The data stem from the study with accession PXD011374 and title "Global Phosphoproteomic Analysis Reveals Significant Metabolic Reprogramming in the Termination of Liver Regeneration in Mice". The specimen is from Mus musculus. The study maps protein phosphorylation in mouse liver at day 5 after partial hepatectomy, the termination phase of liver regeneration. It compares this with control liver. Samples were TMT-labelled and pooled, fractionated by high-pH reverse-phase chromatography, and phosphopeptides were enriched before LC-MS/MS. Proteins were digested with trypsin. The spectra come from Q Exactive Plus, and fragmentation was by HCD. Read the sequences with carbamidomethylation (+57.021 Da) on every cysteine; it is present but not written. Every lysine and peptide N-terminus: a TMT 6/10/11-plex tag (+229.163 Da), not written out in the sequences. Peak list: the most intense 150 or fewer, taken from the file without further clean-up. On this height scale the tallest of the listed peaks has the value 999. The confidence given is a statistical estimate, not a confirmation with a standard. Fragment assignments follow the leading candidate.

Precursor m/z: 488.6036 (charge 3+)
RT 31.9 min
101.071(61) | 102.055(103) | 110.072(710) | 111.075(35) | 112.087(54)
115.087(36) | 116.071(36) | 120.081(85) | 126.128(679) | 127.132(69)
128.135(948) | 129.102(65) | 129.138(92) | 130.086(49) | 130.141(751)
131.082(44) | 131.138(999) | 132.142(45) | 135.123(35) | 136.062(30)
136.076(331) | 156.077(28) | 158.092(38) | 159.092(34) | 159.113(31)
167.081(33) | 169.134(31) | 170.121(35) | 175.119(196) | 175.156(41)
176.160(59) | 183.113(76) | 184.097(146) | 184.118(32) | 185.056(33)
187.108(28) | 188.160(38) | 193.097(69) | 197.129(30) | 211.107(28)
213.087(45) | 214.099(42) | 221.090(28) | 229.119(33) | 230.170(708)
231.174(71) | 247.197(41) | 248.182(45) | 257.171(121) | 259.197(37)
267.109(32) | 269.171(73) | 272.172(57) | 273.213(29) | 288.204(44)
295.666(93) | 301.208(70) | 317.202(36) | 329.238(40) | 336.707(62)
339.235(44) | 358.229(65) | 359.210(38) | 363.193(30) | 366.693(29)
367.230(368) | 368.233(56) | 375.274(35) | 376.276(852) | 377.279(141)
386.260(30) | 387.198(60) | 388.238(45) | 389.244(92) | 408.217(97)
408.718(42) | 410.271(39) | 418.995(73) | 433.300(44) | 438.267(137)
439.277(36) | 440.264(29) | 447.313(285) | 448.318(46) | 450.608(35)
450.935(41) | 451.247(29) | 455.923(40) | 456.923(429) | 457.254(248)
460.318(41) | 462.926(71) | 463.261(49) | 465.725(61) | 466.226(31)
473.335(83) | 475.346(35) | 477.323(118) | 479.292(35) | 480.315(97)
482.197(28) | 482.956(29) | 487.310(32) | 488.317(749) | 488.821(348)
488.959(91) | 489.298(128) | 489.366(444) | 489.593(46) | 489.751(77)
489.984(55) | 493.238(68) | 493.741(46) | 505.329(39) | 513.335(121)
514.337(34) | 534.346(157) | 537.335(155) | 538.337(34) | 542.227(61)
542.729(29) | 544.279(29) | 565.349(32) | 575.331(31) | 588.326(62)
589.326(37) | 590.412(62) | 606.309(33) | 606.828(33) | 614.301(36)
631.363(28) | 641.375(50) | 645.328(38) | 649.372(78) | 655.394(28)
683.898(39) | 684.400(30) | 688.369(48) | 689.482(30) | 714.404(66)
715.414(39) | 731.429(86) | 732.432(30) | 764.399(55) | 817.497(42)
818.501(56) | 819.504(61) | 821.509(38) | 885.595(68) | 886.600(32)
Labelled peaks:
376.276: y1 +K
447.313: y2 +A
534.346: y3 +S
649.372: y4 +D
764.399: y5 +D
367.230: b1 +H
480.315: b2 +I
537.335: b3 +G
269.171: b3++
408.217: b5++ +YD
465.725: b6++ +D
631.363: y4-H2O
339.235: a1
110.072: immonium H
136.076: immonium Y
230.170: cleaved tag
126.128: tag reporter
127.132: tag reporter
128.135: tag reporter
129.138: tag reporter
130.141: tag reporter
131.138: tag reporter
111.075: immonium H iso1
132.142: tag reporter iso1
231.174: cleaved tag iso1
368.233: b1 iso1
377.279: y1 iso1
408.718: b5++ iso1
448.318: y2 iso1
466.226: b6++ iso1
538.337: b3 iso1
Peptide call: HIGYDDSAK
Match probability: 99%
PTMs: only the fixed ones
Mass error: +4.6 ppm
Cleavages seen: 8 of 8
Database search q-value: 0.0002
Protein's organism: Mus musculus
Precursor neutral mass: 1462.789 Da